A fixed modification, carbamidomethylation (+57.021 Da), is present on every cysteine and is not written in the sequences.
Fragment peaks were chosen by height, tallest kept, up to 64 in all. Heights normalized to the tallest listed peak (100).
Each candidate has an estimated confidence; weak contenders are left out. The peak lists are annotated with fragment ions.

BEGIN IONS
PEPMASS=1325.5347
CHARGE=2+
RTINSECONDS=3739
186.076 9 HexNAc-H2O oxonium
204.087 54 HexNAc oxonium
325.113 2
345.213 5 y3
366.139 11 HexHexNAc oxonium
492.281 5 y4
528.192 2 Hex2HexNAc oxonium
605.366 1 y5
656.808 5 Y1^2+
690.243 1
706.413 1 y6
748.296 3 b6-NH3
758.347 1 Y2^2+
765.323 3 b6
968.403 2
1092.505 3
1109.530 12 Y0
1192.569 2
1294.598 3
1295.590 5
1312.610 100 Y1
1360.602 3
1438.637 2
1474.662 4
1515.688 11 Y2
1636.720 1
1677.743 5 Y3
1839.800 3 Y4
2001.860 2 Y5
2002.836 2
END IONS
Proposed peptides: {"CN[+1540.5285]ETLFPTK": "good"}
Protein's organism: Drosophila melanogaster
Stretches of unproven order: C1-E3, P7-K9

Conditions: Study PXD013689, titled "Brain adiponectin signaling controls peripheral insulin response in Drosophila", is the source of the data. Sample from Drosophila melanogaster. Digested with trypsin. Instrument | Q Exactive.